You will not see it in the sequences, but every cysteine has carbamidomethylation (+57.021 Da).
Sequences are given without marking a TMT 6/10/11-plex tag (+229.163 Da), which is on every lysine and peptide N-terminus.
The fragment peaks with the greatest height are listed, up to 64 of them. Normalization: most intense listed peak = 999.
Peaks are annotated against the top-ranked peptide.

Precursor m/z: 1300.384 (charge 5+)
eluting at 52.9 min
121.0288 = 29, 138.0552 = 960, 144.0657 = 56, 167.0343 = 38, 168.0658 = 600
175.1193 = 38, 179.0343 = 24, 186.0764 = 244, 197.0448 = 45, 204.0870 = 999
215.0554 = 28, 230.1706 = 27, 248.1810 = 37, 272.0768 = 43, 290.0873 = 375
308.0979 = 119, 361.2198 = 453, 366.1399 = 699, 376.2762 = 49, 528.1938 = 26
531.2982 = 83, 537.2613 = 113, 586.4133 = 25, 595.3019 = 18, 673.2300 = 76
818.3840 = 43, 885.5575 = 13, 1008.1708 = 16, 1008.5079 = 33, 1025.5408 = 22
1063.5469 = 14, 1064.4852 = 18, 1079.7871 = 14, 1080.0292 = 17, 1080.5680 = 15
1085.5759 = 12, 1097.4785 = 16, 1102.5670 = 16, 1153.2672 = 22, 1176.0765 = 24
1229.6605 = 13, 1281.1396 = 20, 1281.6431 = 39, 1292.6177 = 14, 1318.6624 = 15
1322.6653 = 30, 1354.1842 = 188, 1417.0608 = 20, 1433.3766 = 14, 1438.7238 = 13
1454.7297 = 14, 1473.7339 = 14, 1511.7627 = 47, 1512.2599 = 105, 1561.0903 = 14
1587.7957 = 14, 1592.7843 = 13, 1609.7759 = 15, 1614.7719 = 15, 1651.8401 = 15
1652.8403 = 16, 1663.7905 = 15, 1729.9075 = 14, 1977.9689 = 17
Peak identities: no assignments
Ranking: unknown
Measured neutral mass: 6496.884 Da

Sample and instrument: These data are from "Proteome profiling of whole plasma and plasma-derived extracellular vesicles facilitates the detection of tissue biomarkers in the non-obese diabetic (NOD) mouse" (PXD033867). Sample from Mus musculus. Recorded for this sample: strain: NOD; fraction: HiRIEF fraction 02. The digesting enzyme was trypsin. Data were collected with HCD fragmentation on Q Exactive HF.